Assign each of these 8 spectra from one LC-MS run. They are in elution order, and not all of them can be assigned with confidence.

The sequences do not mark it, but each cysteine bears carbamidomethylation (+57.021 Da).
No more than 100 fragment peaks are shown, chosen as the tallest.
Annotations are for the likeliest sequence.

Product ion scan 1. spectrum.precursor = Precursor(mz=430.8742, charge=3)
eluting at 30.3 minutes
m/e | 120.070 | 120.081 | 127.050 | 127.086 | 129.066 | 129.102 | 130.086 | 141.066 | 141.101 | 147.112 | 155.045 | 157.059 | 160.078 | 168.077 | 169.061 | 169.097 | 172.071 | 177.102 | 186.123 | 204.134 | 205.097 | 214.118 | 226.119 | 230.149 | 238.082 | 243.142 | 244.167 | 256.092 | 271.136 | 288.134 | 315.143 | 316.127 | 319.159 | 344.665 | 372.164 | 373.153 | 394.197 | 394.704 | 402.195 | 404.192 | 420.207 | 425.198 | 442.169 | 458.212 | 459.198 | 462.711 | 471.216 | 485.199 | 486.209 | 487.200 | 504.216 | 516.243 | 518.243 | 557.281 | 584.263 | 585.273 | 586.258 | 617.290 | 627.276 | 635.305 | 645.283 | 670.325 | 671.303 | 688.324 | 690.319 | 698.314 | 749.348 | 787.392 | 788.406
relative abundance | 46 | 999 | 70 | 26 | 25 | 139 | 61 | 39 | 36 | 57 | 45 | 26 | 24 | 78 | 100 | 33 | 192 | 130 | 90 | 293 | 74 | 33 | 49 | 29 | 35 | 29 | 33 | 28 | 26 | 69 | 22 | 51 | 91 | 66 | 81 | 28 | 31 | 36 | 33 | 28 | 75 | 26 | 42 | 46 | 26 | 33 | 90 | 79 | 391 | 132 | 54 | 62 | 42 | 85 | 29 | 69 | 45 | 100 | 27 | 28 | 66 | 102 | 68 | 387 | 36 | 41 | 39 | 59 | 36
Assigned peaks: no assignments
Match: no confident match

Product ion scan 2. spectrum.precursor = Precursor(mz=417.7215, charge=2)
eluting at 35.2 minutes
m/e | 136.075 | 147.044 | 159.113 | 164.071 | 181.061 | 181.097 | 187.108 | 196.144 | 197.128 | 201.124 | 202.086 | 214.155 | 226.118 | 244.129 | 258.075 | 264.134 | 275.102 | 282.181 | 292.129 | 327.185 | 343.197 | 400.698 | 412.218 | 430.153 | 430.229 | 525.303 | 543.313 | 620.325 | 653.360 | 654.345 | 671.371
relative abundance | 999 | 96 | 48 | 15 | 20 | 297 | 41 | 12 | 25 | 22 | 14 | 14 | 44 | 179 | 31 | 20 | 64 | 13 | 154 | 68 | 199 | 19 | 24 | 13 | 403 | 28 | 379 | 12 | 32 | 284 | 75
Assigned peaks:
* 136.075 = Y immonium
* 430.229 = y4
* 543.313 = y5
* 654.345 = y6-NH3
* 343.197 = y3
* 244.129 = y2
* 292.129 = b2
* 671.371 = y6
* 327.185 = y6-H2O++
* 275.102 = b2-NH3
* 159.113 = internal SV-CO
* 226.118 = y2-H2O
* 187.108 = internal SV
* 653.360 = y6-H2O
* 525.303 = y5-H2O
* 412.218 = y4-H2O
* 201.124 = internal IS
* 264.134 = a2
Match: YQISVN(-nh3)K 75%

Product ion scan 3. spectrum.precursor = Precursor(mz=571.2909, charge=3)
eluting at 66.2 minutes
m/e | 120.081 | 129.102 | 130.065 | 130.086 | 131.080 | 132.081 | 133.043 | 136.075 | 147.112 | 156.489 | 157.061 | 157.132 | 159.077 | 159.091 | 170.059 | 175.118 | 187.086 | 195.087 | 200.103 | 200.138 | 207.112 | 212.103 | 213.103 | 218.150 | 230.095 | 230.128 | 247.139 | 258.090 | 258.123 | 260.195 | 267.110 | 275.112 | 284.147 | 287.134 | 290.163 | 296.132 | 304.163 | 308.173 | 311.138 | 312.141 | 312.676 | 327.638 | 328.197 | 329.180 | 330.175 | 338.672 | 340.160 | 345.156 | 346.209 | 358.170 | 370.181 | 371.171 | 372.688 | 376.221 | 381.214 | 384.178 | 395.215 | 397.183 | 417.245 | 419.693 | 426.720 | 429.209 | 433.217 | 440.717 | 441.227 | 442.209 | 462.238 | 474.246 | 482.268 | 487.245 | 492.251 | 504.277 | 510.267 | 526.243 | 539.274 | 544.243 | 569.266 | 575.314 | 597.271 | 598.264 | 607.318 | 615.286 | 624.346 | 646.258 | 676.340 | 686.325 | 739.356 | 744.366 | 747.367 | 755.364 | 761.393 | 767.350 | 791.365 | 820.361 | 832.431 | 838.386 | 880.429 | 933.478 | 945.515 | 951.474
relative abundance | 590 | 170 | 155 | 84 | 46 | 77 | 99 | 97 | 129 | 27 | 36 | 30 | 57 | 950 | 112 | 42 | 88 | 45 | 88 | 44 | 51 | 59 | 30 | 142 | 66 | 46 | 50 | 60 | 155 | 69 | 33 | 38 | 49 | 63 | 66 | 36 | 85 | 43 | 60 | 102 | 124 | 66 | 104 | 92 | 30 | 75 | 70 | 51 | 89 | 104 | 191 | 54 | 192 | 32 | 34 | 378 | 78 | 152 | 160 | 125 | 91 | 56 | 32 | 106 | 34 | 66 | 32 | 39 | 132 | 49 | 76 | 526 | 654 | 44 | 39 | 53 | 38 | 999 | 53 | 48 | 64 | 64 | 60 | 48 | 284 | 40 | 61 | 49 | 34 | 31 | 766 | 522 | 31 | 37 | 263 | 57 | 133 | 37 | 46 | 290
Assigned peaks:
* 575.314 = y6
* 159.091 = W immonium
* 761.393 = y7
* 510.267 = b5
* 504.277 = y5
* 767.350 = b7
* 384.178 = b7++
* 951.474 = b9
* 832.431 = y8
* 372.688 = y7-NH3++
* 129.102 = y1-H2O
* 417.245 = y4
* 258.123 = internal AW
* 397.183 = b4
* 218.150 = y2
* 880.429 = b8
* 482.268 = a5
* 147.112 = y1
* 440.717 = b8++
* 358.170 = internal ASAQ
* 328.197 = y3-H2O
* 133.043 = C(cam) immonium
* 329.180 = y3-NH3
* 346.209 = y3
* 200.103 = internal AQ
* 304.163 = b6++
* 130.086 = y1-NH3
* 492.251 = b5-H2O
* 340.160 = b3
* 442.209 = internal PCLA
* 230.095 = internal PC-CO
* 607.318 = b6
* 287.134 = internal SAQ
* 739.356 = a7
* 258.090 = internal PC
* 159.077 = internal AS
* 345.156 = internal CLA
* 744.366 = y7-NH3
* 131.080 = internal AS-CO
* 945.515 = y9
* 230.128 = internal AW-CO
* 195.087 = internal HG
* 200.138 = y2-H2O
* 308.173 = internal HGL
Match: TTHGLPCLAWASAQAK 99%
Modifications: only the fixed ones; Share of listed intensity explained: 68%

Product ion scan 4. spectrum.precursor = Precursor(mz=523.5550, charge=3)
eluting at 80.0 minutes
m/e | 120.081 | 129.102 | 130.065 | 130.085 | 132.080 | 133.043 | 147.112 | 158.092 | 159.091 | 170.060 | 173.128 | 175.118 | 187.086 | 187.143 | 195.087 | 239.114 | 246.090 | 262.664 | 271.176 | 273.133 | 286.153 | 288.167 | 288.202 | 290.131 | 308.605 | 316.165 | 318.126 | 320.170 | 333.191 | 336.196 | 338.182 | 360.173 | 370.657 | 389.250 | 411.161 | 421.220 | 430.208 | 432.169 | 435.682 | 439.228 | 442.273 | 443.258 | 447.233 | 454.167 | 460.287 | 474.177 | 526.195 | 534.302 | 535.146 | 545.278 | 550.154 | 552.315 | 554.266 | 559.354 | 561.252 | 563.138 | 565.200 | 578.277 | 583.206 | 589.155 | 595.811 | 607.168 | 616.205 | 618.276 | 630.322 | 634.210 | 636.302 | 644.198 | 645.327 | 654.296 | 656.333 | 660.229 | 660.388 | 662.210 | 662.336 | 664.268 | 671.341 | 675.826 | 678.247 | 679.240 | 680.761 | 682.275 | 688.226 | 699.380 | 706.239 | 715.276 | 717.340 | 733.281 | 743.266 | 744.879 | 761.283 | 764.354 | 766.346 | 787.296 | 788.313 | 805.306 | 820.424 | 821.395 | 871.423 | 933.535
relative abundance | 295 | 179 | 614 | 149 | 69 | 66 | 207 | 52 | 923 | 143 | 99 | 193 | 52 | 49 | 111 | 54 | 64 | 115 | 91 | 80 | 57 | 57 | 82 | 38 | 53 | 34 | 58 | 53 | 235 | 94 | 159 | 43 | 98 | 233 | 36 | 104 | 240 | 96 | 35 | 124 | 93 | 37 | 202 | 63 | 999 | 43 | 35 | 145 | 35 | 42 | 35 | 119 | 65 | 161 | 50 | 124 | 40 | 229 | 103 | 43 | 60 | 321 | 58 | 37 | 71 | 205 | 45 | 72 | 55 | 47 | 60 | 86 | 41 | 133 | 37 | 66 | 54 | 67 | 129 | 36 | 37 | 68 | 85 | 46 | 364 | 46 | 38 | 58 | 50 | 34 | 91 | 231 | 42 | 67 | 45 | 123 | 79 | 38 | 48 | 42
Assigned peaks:
* 159.091 = W immonium
* 706.239 = b7
* 607.168 = b6
* 430.208 = y3-NH3
* 333.191 = y2
* 764.354 = y5
* 578.277 = y4
* 147.112 = y1
* 447.233 = y3
* 129.102 = y1-H2O
* 130.085 = y1-NH3
* 805.306 = b8
* 195.087 = b2
* 432.169 = internal WMN
* 688.226 = b7-H2O
* 787.296 = b8-H2O
* 561.252 = y4-NH3
* 589.155 = b6-H2O
* 411.161 = b4
* 550.154 = b5
* 316.165 = y2-NH3
Match: HGTDDGVVWMNWK with an aluminium ion in place of three protons (+23.958 Da); the site is not settled 90%

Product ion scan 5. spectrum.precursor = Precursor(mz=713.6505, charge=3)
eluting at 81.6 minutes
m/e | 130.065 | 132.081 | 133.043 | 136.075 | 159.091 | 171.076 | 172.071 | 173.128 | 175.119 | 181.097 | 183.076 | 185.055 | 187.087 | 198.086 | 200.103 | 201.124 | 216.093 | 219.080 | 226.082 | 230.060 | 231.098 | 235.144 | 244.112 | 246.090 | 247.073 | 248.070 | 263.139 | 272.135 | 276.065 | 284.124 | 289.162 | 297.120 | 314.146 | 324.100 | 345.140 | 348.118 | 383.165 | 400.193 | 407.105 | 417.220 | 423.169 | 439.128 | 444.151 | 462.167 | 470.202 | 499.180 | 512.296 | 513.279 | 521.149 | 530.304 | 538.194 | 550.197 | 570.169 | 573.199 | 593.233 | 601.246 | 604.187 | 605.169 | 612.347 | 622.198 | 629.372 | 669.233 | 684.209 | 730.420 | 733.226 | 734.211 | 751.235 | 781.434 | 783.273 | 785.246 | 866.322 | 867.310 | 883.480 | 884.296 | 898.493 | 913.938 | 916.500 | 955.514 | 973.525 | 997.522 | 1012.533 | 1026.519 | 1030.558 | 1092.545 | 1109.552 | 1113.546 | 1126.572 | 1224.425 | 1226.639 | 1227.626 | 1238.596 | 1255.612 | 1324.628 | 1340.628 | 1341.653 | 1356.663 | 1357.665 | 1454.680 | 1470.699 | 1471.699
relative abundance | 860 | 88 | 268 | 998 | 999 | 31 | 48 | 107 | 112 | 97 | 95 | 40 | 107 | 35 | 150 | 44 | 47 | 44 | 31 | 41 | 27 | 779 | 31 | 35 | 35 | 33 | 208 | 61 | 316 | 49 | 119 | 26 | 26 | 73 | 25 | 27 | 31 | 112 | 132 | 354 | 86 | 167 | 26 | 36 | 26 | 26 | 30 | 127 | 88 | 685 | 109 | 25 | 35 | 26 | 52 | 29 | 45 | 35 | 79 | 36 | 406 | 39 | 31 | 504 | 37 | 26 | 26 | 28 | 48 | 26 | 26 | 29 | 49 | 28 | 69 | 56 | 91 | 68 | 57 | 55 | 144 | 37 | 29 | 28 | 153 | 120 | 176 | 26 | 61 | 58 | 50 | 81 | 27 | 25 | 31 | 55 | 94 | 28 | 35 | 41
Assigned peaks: no assignments
Match: no reliable match

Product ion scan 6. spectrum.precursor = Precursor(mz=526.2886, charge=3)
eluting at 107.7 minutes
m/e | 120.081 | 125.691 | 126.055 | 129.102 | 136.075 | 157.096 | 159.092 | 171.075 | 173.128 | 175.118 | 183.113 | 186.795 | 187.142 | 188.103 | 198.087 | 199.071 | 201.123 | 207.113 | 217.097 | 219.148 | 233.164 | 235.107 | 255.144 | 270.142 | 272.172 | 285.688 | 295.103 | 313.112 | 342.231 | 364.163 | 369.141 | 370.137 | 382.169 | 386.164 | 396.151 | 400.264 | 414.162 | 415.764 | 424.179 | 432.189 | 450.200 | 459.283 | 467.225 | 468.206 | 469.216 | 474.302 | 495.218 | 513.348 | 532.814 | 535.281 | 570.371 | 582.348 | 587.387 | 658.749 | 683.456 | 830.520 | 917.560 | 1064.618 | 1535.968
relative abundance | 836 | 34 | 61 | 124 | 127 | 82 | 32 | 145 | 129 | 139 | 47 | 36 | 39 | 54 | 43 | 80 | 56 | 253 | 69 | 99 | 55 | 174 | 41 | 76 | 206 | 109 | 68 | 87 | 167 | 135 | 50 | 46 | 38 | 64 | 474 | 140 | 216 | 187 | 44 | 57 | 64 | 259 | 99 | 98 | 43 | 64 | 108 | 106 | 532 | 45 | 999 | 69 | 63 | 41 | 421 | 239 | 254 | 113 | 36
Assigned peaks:
* 570.371 = y5
* 120.081 = F immonium
* 532.814 = y9++
* 396.151 = b4-H2O
* 683.456 = y6
* 459.283 = y8++
* 917.560 = y8
* 207.113 = internal FS-CO
* 830.520 = y7
* 414.162 = b4
* 272.172 = y2
* 415.764 = y7++
* 235.107 = internal FS
* 342.231 = y6++
* 171.075 = a2
* 400.264 = y3
* 175.118 = y1
* 173.128 = internal TV-CO
* 1064.618 = y9
* 285.688 = y5++
* 495.218 = b5-H2O
* 513.348 = y4
* 313.112 = b3
* 199.071 = b2
* 217.097 = internal FS-H2O
* 582.348 = y10++
* 295.103 = b3-H2O
* 386.164 = a4
* 201.123 = internal TV
* 183.113 = internal TV-H2O
* 255.144 = y2-NH3
Match: (pyro)-ESNTVFSFLGLKPR 75%

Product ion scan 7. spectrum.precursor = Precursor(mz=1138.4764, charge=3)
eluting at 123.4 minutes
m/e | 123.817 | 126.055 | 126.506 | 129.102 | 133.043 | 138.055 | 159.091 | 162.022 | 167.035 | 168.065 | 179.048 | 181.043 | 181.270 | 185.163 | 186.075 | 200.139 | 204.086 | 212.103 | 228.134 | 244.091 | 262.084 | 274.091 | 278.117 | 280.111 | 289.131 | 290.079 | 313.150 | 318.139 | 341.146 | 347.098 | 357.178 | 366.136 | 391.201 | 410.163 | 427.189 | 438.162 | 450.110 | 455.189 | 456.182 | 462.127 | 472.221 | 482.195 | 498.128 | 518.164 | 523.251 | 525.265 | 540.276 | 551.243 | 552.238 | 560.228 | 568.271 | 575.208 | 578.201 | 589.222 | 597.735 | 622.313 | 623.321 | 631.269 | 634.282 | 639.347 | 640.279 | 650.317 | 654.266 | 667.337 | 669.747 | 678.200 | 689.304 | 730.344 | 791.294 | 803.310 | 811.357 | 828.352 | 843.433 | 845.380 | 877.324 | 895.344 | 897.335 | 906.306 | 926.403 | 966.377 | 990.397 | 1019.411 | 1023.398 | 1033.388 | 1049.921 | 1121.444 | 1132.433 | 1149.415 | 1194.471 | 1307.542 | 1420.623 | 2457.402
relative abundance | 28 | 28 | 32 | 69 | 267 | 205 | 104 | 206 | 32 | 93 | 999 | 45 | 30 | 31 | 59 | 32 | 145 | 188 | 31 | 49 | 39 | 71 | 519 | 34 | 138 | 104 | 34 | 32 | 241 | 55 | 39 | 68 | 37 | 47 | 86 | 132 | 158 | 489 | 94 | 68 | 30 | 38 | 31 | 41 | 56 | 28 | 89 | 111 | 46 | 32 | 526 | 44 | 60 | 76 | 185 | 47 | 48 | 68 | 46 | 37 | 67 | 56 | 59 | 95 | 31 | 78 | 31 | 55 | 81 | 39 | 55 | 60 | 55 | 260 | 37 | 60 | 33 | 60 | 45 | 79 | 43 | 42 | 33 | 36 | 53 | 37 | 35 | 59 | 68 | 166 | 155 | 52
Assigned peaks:
* 179.048 = y1
* 568.271 = internal PNENL
* 278.117 = y2
* 455.189 = internal PNEN
* 133.043 = a1
* 845.380 = y7
* 341.146 = internal PNE
* 212.103 = internal PN
* 597.735 = b11++
* 1307.542 = b12
* 450.110 = b3
* 1420.623 = b13
* 289.131 = internal CK
* 159.091 = W immonium
* 290.079 = b2
* 667.337 = internal PNENLV
* 966.377 = b8
* 589.222 = b11-NH3++
* 462.127 = internal CGED
* 1194.471 = b11
* 895.344 = b7
* 828.352 = y7-NH3
* 578.201 = b4
* 654.266 = b12++
* 347.098 = internal CGE
* 244.091 = internal NE
* 634.282 = y5
* 262.084 = a2
* 357.178 = internal ENL
* 391.201 = y3
* 877.324 = b7-H2O
* 1023.398 = b9
* 560.228 = b10-H2O++
* 200.139 = internal NL-CO
* 228.134 = internal NL
* 472.221 = internal LDGW
Match: CECKPGYAGNGIICGEDTDLDGWPNENLVC 90%
Modifications: only the fixed ones; Share of listed intensity explained: 63%

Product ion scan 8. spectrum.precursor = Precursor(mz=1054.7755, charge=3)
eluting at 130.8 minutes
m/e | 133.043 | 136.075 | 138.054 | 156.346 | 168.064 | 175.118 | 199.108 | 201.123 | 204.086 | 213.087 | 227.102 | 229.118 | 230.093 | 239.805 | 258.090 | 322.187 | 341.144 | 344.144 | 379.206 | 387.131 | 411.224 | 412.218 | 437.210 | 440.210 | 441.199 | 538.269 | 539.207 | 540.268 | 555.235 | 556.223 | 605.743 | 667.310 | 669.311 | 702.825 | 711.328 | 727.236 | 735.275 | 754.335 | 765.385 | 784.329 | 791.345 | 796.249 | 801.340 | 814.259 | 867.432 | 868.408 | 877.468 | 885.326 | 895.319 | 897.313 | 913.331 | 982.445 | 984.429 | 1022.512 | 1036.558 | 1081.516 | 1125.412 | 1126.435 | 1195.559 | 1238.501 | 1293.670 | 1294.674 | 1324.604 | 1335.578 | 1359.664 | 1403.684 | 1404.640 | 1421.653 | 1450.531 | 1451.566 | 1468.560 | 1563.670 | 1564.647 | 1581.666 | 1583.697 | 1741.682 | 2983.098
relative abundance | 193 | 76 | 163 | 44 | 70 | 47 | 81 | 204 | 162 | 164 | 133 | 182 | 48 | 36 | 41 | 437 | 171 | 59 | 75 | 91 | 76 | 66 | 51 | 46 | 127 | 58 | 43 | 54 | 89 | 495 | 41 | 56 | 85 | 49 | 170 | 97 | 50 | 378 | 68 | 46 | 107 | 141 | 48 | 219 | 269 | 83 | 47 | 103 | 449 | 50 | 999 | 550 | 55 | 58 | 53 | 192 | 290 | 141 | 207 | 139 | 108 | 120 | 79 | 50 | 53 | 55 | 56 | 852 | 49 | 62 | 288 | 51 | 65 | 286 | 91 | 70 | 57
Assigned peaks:
* 913.331 = b8
* 1421.653 = y12
* 982.445 = y8
* 556.223 = internal PDIDD
* 895.319 = b8-H2O
* 322.187 = y2
* 754.335 = y6
* 1125.412 = b10
* 1468.560 = b13
* 1581.666 = y13
* 867.432 = y7
* 814.259 = b7
* 1195.559 = y10
* 201.123 = internal IS
* 133.043 = C(cam) immonium
* 1081.516 = y9
* 229.118 = internal DI
* 341.144 = internal PEN
* 711.328 = y12++
* 213.087 = internal PD
* 796.249 = b7-H2O
* 1238.501 = b11
* 227.102 = internal PE
* 441.199 = internal PDID
* 791.345 = y13++
* 727.236 = b6
* 387.131 = internal CPE
* 669.311 = internal PDIDDI
* 199.108 = internal PE-CO
* 1324.604 = y11
* 1741.682 = b15
* 1564.647 = y13-NH3
* 344.144 = internal DID
* 538.269 = y4
* 1404.640 = y12-NH3
* 667.310 = y5
* 1563.670 = y13-H2O
* 437.210 = y3
* 1335.578 = y23++
* 702.825 = y12-NH3++
* 1450.531 = b13-H2O
* 175.118 = y1
* 258.090 = internal CP
Match: DDFDHD(-h2o)SVPDIDDICPENVDISETDFR 40% / D(-h2o)DFDHDSVPDIDDICPENVDISETDFR 10% / DD(-h2o)FDHDSVPDIDDICPENVDISETDFR 10% / DDFD(-h2o)HDSVPDIDDICPENVDISETDFR 10%

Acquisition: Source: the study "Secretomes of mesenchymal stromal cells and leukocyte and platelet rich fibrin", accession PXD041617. Sample source (organism): Homo sapiens. The study compares the secreted proteome of human bone marrow mesenchymal stromal cells with that of leukocyte- and platelet-rich fibrin, an established growth-factor therapy, in the context of wound healing and regeneration. Conditioned media from three donors per group were analysed by label-free quantitative proteomics, with an additional pooled sample per group. The sample: material: L-PRF conditioned medium; extract: conditioned medium, 3 kDa ultrafiltration. Enzymatic digestion was performed using trypsin. For these measurements the instrument was LTQ Orbitrap Elite and fragmentation was done by HCD.